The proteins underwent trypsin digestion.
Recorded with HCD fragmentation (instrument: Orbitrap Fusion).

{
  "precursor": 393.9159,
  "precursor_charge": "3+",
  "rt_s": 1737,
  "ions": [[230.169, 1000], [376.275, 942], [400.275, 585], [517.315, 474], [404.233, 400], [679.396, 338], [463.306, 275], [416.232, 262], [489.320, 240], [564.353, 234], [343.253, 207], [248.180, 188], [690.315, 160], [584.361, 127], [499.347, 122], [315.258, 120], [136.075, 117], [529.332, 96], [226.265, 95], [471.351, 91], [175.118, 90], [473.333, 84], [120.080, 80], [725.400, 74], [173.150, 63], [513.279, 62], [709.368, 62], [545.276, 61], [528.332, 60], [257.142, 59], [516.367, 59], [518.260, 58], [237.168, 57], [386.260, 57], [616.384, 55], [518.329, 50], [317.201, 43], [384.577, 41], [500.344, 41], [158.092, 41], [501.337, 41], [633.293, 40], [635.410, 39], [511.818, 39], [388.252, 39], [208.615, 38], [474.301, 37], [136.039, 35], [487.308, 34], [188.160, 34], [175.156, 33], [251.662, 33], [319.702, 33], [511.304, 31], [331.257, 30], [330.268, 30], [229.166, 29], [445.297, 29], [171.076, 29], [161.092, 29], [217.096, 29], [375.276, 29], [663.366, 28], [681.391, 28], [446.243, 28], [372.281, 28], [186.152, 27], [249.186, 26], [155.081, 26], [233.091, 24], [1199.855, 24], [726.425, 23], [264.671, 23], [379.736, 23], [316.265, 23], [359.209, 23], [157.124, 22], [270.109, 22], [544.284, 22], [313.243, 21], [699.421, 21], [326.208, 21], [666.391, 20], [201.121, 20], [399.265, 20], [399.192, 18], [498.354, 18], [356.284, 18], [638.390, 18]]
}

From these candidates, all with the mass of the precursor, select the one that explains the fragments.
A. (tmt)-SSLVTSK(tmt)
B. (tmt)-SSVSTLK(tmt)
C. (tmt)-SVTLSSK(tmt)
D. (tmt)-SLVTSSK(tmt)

A = (tmt)-SSLVTSK(tmt).

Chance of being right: 95%
Fragment annotation: 230.169 tag ion | 317.201 b1 | 376.275 y1 | 404.233 b2 | 445.297 y2-H2O | 463.306 y2 | 489.320 a3 | 517.315 b3 | 564.353 y3 | 616.384 b4 | 699.421 b5-H2O